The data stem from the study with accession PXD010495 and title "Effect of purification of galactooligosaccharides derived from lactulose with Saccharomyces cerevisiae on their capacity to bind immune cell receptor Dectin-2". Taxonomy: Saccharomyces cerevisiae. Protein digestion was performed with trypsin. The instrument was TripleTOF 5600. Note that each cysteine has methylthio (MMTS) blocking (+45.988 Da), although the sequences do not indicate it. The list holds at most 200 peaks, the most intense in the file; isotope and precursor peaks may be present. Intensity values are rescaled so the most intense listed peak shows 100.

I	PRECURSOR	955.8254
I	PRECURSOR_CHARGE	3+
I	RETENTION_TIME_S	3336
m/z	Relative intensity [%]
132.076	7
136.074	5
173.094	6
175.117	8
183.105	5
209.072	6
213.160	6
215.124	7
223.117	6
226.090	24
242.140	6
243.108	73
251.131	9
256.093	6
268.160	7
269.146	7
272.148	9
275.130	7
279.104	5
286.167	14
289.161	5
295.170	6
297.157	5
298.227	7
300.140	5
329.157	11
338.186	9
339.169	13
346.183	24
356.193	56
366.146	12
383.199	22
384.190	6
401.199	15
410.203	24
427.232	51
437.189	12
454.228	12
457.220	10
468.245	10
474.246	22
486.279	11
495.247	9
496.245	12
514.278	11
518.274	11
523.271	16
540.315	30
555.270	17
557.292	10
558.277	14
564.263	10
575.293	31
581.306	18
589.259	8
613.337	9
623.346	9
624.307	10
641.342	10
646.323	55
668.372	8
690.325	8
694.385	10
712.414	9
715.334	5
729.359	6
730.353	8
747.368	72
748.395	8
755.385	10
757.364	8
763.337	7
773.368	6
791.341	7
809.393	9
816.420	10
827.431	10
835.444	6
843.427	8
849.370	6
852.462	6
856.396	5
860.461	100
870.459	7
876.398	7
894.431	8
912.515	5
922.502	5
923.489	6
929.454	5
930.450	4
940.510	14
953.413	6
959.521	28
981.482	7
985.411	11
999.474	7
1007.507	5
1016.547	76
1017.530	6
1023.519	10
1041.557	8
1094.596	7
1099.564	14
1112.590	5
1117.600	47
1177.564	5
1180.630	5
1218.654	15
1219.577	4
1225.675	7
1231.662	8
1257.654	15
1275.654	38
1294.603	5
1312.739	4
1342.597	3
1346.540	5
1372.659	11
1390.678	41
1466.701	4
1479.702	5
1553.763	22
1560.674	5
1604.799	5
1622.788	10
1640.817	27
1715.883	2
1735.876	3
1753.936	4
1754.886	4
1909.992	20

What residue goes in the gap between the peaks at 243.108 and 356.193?
Here the gap is 113.085, a match for leucine or isoleucine (L/I) with its residue mass of 113.084.

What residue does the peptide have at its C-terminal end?
Arginine, R.

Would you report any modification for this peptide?
Negative.

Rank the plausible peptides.
NQIAITADITALSYDGTTGVLTATQGNR
Confidence: 0.99
Next best: none

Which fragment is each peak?
mz,ion
860.461,y8
1016.547,y10
243.108,b2
747.368,y7
356.193,b3
646.323,y6
427.232,b4
1117.600,y11
1390.678,y14
1275.654,y13
575.293,y5
540.315,b5
959.521,y9
1640.817,y16
346.183,y3
410.203,b4-NH3
1553.763,y15
474.246,y4
1218.654,y12
1257.654,y13-H2O
1099.564,y11-H2O
940.510,b9
339.169,b3-NH3
1372.659,y14-H2O
329.157,y3-NH3
694.385,b7-H2O
457.220,y4-NH3
1622.788,y16-H2O
827.431,b8
338.186,b3-H2O
623.346,b6-H2O
843.427,y8-NH3
730.353,y7-NH3
175.117,y1
1041.557,b10
1225.675,b12
1094.596,b11-H2O
923.489,b9-NH3
173.094,int TA
213.160,int VL
729.359,y7-H2O
1112.590,b11
289.161,y2
912.515,a9
136.074,imm(Y)
922.502,b9-H2O
1735.876,y17-H2O

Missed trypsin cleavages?
It has none.

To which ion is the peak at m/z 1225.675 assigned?
The ion b12 gives the peak at m/z 1225.675; it corresponds to the first 12 residues (NQIAITADITAL), charge 1+.